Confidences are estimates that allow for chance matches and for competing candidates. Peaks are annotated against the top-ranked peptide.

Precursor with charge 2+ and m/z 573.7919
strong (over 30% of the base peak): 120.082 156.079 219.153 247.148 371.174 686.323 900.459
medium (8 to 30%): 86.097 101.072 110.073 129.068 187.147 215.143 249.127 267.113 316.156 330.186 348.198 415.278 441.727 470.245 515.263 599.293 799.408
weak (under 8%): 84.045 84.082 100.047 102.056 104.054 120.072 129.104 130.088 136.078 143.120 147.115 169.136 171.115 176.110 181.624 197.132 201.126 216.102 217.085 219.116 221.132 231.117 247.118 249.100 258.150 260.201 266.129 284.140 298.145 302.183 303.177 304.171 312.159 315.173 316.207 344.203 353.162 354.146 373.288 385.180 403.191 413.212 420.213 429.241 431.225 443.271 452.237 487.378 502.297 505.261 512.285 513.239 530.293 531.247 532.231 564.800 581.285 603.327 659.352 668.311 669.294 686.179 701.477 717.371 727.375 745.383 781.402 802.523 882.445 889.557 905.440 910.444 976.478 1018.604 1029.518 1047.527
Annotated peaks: 156.079 [y1] | 284.140 [y2] | 371.174 [y3] | 470.245 [y4] | 599.293 [y5] | 686.323 [y6] | 799.408 [y7] | 900.459 [y8] | 1047.527 [y9] | 247.148 [b2] | 348.198 [b3] | 266.129 [y2-H2O] | 267.113 [y2-NH3] | 353.162 [y3-H2O] | 354.146 [y3-NH3] | 452.237 [y4-H2O] | 668.311 [y6-H2O] | 669.294 [y6-NH3] | 781.402 [y7-H2O] | 882.445 [y8-H2O] | 441.727 [y8-H2O²⁺] | 1029.518 [y9-H2O] | 515.263 [y9-H2O²⁺] | 330.186 [b3-H2O] | 443.271 [b4-H2O] | 659.352 [b6-H2O] | 219.153 [a2] | 564.800 [prec-H2O²⁺] | 187.147 [int TL-CO] | 197.132 [int TL-H2O] | 201.126 [int LS] | 215.143 [int TL] | 216.102 [int SQ] | 217.085 [int SE] | 221.132 [int FT-CO] | 231.117 [int FT-H2O] | 249.127 [int FT] | 298.145 [int SEV-H2O] | 315.173 [int VSQ] | 316.156 [int SEV] | 403.191 [int SEVS] | 429.241 [int LSEV] | 84.045 [imm(E-H2O)] | 86.097 [imm(L/I)] | 101.072 [imm(Q)] | 102.056 [imm(E)] | 110.073 [imm(H)] | 120.082 [imm(F)]
Best candidate: VFTLSEVSQH [very strong]
Modifications: none | Monoisotopic mass: 1145.5717 Da | Error: -2.1 ppm | Explained intensity: 80% | Bonds covered: 9 of 9 | From protein: Cytochrome B5 isoform D (CYTB5-D, Q9ZWT2) | Organism: Arabidopsis thaliana | Precursor neutral mass: 1145.569 Da | Termini: one end was not made by the enzyme

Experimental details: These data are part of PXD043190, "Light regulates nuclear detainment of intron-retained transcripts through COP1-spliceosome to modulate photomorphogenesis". The sample originates from Arabidopsis thaliana. Experimental condition: genotype: DCS3 overexpression (HA tag); treatment: immunoprecipitation bait DCS3 (HA tag). Enzyme: trypsin. Note that the data were acquired on Orbitrap Fusion with HCD fragmentation.